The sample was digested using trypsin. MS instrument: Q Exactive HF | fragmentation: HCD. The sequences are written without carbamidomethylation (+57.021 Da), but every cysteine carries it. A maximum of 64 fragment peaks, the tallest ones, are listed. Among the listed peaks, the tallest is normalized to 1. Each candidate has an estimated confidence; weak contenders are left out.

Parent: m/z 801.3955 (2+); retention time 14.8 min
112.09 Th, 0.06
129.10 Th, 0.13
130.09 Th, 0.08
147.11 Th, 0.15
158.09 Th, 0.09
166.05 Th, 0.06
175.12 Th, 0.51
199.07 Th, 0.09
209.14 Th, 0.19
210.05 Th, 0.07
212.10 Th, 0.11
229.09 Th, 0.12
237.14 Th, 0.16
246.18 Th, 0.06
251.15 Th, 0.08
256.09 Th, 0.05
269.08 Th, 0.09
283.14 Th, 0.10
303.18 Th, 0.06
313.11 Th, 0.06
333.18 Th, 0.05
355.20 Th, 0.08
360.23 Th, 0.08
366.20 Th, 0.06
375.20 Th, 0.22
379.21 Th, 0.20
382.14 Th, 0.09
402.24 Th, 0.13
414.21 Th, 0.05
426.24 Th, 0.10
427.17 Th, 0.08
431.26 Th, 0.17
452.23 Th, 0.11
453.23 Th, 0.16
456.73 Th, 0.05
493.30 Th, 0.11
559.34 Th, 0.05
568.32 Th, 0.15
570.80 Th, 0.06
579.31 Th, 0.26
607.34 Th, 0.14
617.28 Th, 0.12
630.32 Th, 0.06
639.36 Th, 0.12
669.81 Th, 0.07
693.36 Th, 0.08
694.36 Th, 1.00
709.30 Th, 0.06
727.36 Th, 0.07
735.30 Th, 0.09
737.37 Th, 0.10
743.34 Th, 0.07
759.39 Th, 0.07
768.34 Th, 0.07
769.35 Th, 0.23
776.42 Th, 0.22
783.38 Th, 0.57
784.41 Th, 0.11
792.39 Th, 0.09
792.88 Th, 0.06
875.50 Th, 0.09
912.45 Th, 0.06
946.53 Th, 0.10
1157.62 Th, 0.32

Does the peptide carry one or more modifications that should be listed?
No, none to report.

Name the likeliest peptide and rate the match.
ESGGNPNAVHAHANVK
Confidence in the match: high, 99%
Runners-up: none close

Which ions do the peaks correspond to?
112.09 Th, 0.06 [n/a]
129.10 Th, 0.13 [y1-H2O]
130.09 Th, 0.08 [y1-NH3]
147.11 Th, 0.15 [y1]
158.09 Th, 0.09 [n/a]
166.05 Th, 0.06 [n/a]
175.12 Th, 0.51 [n/a]
199.07 Th, 0.09 [b2-H2O]
209.14 Th, 0.19 [n/a]
210.05 Th, 0.07 [n/a]
212.10 Th, 0.11 [n/a]
229.09 Th, 0.12 [internal-GGN]
237.14 Th, 0.16 [n/a]
246.18 Th, 0.06 [y2]
251.15 Th, 0.08 [n/a]
256.09 Th, 0.05 [b3-H2O]
269.08 Th, 0.09 [n/a]
283.14 Th, 0.10 [internal-PNA]
303.18 Th, 0.06 [n/a]
313.11 Th, 0.06 [b4-H2O]
333.18 Th, 0.05 [n/a]
355.20 Th, 0.08 [n/a]
360.23 Th, 0.08 [y3]
366.20 Th, 0.06 [n/a]
375.20 Th, 0.22 [n/a]
379.21 Th, 0.20 [internal-AVHA]
382.14 Th, 0.09 [n/a]
402.24 Th, 0.13 [n/a]
414.21 Th, 0.05 [n/a]
426.24 Th, 0.10 [n/a]
427.17 Th, 0.08 [n/a]
431.26 Th, 0.17 [y4]
452.23 Th, 0.11 [n/a]
453.23 Th, 0.16 [n/a]
456.73 Th, 0.05 [n/a]
493.30 Th, 0.11 [n/a]
559.34 Th, 0.05 [n/a]
568.32 Th, 0.15 [y5]
570.80 Th, 0.06 [y11-NH3^2]
579.31 Th, 0.26 [y11^2]
607.34 Th, 0.14 [n/a]
617.28 Th, 0.12 [n/a]
630.32 Th, 0.06 [n/a]
639.36 Th, 0.12 [y6]
669.81 Th, 0.07 [b14-H2O^2]
693.36 Th, 0.08 [y14^2]
694.36 Th, 1.00 [n/a]
709.30 Th, 0.06 [b8-H2O]
727.36 Th, 0.07 [n/a]
735.30 Th, 0.09 [n/a]
737.37 Th, 0.10 [n/a]
743.34 Th, 0.07 [n/a]
759.39 Th, 0.07 [y7-NH3]
768.34 Th, 0.07 [n/a]
769.35 Th, 0.23 [n/a]
776.42 Th, 0.22 [y7]
783.38 Th, 0.57 [n/a]
784.41 Th, 0.11 [n/a]
792.39 Th, 0.09 [p-H2O^2]
792.88 Th, 0.06 [p-NH3^2]
875.50 Th, 0.09 [y8]
912.45 Th, 0.06 [n/a]
946.53 Th, 0.10 [y9]
1157.62 Th, 0.32 [y11]

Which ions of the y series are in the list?
y1, y2, y3, y4, y5, y6, y7, y8, y9, y11 and y14.

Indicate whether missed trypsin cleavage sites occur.
No missed sites.

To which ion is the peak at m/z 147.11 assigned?
m/z 147.11 is assigned as y1, that is, the last residue (K), charge 1+.